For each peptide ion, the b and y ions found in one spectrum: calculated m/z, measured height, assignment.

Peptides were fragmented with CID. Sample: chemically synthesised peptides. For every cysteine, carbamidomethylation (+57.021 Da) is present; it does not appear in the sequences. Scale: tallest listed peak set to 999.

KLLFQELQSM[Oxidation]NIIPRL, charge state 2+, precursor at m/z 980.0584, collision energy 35
288.2030 [16] [y2] 355.2704 [30] [b3] 385.2558 [999] [y3] 480.2708 [8] [y8^2+] 498.3398 [682] [y4] 502.3388 [91] [b4] 544.3000 [4] [y9^2+] 544.3110 [4] [b9^2+] 611.4239 [74] [y5] 630.3973 [71] [b5]
665.3634 [6] [y11^2+] 725.4669 [183] [y6] 731.3922 [28] [b12^2+] 759.4399 [140] [b6] 836.4606 [10] [b14^2+] 872.5023 [325] [y7] 872.5240 [325] [b7] 914.5111 [266] [b15^2+] 959.5342 [373] [y8] 1000.5826 [205] [b8]
1087.5929 [362] [y9] 1087.6146 [362] [b9] 1200.6769 [270] [y10] 1234.6500 [68] [b10] 1329.7195 [203] [y11] 1348.6930 [41] [b11] 1457.7781 [146] [y12] 1461.7770 [383] [b12] 1574.8611 [800] [b13] 1604.8464 [120] [y13]
1671.9138 [11] [b14] 1717.9305 [36] [y14] 1831.0146 [11] [y15]

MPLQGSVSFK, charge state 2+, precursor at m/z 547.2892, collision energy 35
229.1005 [31] [b2] 284.1605 [1] [y5^2+] 294.1812 [47] [y2] 342.1846 [196] [b3] 376.7005 [10] [y7^2+] 381.2133 [61] [y3] 433.2425 [127] [y8^2+] 470.2432 [122] [b4] 480.2816 [18] [y4] 481.7689 [999] [y9^2+]
527.2646 [16] [b5] 567.3137 [43] [y5] 614.2966 [6] [b6] 624.3351 [433] [y6] 713.3651 [20] [b7] 752.3937 [308] [y7] 800.3971 [20] [b8] 865.4778 [318] [y8] 947.4655 [26] [b9] 962.5306 [306] [y9]

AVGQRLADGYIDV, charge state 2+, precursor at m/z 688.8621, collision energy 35
228.1343 [1] [b3] 233.1132 [89] [y2] 313.1927 [1] [b6^2+] 346.1973 [91] [y3] 356.1928 [7] [b4] 406.2247 [2] [b8^2+] 434.7354 [7] [b9^2+] 509.2606 [32] [y4] 511.2693 [2] [y9^2+] 512.2939 [42] [b5]
516.2671 [372] [b10^2+] 566.2820 [51] [y5] 572.8091 [361] [b11^2+] 575.2986 [8] [y10^2+] 603.8093 [87] [y11^2+] 625.3780 [76] [b6] 630.3226 [999] [b12^2+] 653.3435 [11] [y12^2+] 681.3090 [10] [y6] 696.4152 [185] [b7]
752.3461 [35] [y7] 811.4421 [209] [b8] 865.4302 [24] [y8] 868.4636 [71] [b9] 1021.5313 [18] [y9] 1031.5269 [546] [b10] 1144.6110 [326] [b11] 1149.5898 [3] [y10] 1206.6113 [32] [y11] 1259.6378 [13] [b12]
1305.6797 [1] [y12]

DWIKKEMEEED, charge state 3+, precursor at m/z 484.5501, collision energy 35
263.0874 [18] [y2] 272.1499 [3] [b4^2+] 302.1135 [153] [b2] 336.1974 [4] [b5^2+] 392.1300 [20] [y3] 415.1976 [45] [b3] 455.1790 [19] [y7^2+] 519.2264 [20] [y8^2+] 521.1725 [24] [y4] 530.7603 [36] [b8^2+]
543.2925 [12] [b4] 575.7684 [173] [y9^2+] 595.2816 [196] [b9^2+] 652.2131 [58] [y5] 659.8029 [999] [b10^2+] 668.8081 [16] [y10^2+] 671.3875 [6] [b5] 781.2556 [8] [y6] 800.4301 [2] [b6] 909.3506 [1] [y7]
931.4706 [1] [b7] 1060.5132 [1] [b8] 1189.5558 [1] [b9]

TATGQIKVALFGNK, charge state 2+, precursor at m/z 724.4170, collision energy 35
261.1557 [41] [y2] 274.1397 [23] [b3] 318.1772 [132] [y3] 331.1612 [14] [b4] 374.7213 [2] [y7^2+] 400.2372 [25] [b8^2+] 459.2198 [48] [b5] 465.2456 [224] [y4] 492.2979 [20] [b10^2+] 495.3108 [35] [y9^2+]
559.3400 [56] [y10^2+] 565.8320 [4] [b11^2+] 572.3038 [139] [b6] 578.3297 [157] [y5] 587.8508 [246] [y11^2+] 594.3428 [21] [b12^2+] 638.3746 [999] [y12^2+] 649.3668 [334] [y6] 651.3643 [55] [b13^2+] 673.8932 [104] [y13^2+]
700.3988 [54] [b7] 748.4352 [281] [y7] 799.4672 [212] [b8] 870.5043 [121] [b9] 876.5302 [500] [y8] 983.5884 [208] [b10] 989.6143 [324] [y9] 1117.6729 [69] [y10] 1130.6569 [201] [b11] 1174.6942 [144] [y11]
1187.6783 [73] [b12] 1275.7419 [48] [y12] 1301.7212 [87] [b13]

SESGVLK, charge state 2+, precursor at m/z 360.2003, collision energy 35
147.1128 [42] [y1] 217.0819 [528] [b2] 252.1630 [2] [y5^2+] 260.1969 [38] [y2] 304.1139 [34] [b3] 316.6843 [5] [y6^2+] 361.1354 [1] [b4] 416.2867 [69] [y4] 460.2038 [20] [b5] 503.3188 [999] [y5]
573.2878 [24] [b6] 632.3614 [25] [y6]

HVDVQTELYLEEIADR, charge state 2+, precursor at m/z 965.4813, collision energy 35
290.1459 [14] [y2] 352.1616 [72] [b3] 361.1830 [51] [y3] 451.2299 [128] [b4] 461.7351 [14] [b8^2+] 474.2671 [101] [y4] 543.2667 [22] [b9^2+] 561.2955 [25] [y9^2+] 579.2885 [148] [b5] 599.8088 [18] [b10^2+]
603.3097 [174] [y5] 664.3301 [18] [b11^2+] 676.3406 [6] [y11^2+] 680.3362 [75] [b6] 728.8514 [25] [b12^2+] 732.3522 [161] [y6] 740.3699 [13] [y12^2+] 785.3934 [16] [b13^2+] 809.3788 [185] [b7] 845.4363 [284] [y7]
847.4176 [15] [y14^2+] 878.4254 [50] [b15^2+] 896.9518 [40] [y15^2+] 922.4629 [395] [b8] 1008.4996 [533] [y8] 1085.5262 [213] [b9] 1121.5837 [405] [y9] 1198.6102 [177] [b10] 1250.6263 [286] [y10] 1327.6528 [173] [b11]
1351.6740 [546] [y11] 1456.6954 [144] [b12] 1479.7325 [393] [y12] 1569.7795 [119] [b13] 1578.8010 [269] [y13] 1640.8167 [32] [b14] 1693.8279 [999] [y14] 1755.8436 [164] [b15] 1792.8964 [106] [y15]